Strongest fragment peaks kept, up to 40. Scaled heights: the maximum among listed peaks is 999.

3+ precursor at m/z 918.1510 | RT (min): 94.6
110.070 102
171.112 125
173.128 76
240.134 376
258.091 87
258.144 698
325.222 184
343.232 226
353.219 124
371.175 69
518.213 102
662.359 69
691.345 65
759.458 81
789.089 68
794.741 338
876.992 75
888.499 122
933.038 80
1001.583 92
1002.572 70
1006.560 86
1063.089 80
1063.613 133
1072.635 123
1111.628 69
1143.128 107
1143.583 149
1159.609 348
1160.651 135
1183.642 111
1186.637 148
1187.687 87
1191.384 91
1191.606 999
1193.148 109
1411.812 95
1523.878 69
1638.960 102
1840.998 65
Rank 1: LGSLPC(cam)LM(ox)LLDLSHNALETLELGAR
How sure: very likely, 90%
PTMs: carbamidomethylation on C6 and oxidation on M8
Intensity explained: 49%
Bond coverage: 4 of 24
Taxon: Homo sapiens
Precursor neutral mass: 2751.431 Da
Order taken from the database: L1-G2, P5-H14, N15-R25
Interpreted peaks:
110.070 102 immonium H
171.112 125 b(2)
173.128 76 ?
240.134 376 b(3)-H2O
258.091 87 internal PC(cam)
258.144 698 b(3)
325.222 184 ?
343.232 226 ?
353.219 124 b(4)-H2O
371.175 69 internal LPC(cam)
518.213 102 ?
662.359 69 ?
691.345 65 ?
759.458 81 ?
789.089 68 ?
794.741 338 ?
876.992 75 ?
888.499 122 ?
933.038 80 ?
1001.583 92 ?
1002.572 70 ?
1006.560 86 ?
1063.089 80 ?
1063.613 133 ?
1072.635 123 ?
1111.628 69 ?
1143.128 107 ?
1143.583 149 ?
1159.609 348 y(21)-CH4SO 2+
1160.651 135 ?
1183.642 111 ?
1186.637 148 y(11)
1187.687 87 ?
1191.384 91 ?
1191.606 999 y(21) 2+
1193.148 109 ?
1411.812 95 ?
1523.878 69 ?
1638.960 102 ?
1840.998 65 ?

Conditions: The sample was taken from Homo sapiens. Proteins were subjected to digestion with trypsin. The fragments were produced by HCD.